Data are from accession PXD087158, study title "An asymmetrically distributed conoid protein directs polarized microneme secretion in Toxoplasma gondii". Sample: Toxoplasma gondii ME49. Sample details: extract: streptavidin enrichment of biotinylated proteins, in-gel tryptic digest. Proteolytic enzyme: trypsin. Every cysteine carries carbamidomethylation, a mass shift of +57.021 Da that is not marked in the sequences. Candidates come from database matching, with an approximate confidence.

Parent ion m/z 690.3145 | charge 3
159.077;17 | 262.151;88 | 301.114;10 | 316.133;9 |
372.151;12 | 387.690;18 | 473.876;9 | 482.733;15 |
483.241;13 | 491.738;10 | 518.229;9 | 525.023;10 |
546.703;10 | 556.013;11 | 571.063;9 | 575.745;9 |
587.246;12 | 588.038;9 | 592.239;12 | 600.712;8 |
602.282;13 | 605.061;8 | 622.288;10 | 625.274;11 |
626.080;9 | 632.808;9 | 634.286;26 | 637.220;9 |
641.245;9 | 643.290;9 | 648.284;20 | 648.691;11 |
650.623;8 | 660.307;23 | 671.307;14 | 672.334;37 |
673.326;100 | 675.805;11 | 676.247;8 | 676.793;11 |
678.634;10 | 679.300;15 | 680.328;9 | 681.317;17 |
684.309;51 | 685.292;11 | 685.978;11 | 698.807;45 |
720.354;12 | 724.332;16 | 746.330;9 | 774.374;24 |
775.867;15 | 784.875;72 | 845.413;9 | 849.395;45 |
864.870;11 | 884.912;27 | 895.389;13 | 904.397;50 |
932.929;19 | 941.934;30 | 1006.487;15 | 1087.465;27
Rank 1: GENAEESVRDAHTPAQDSR [confident, 98%]
Modifications: none | Chemical formula: C81H129N29O35 | Bonds covered: 10 of 18 | Precursor neutral mass: 2067.922 Da | Stretches of unproven order: S7-D10, A11-H12, P14-D17, S18-R19
Peak labels: a2 = 159.077; y2 = 262.151; b3 = 301.114; b4 = 372.151; y7++ = 387.690; y9-H2O++ = 482.733; y9++ = 491.738; b12++ = 648.284; y18+++ = 671.307; y6 = 673.326; parent-H2O+++ = 684.309; b13++ = 698.807; y13++ = 720.354; y7 = 774.374; y14-H2O++ = 775.867; y14++ = 784.875; y15++ = 849.395; y16++ = 884.912; b17-H2O++ = 895.389; b17++ = 904.397; y17-H2O++ = 932.929; y17++ = 941.934; b10 = 1087.465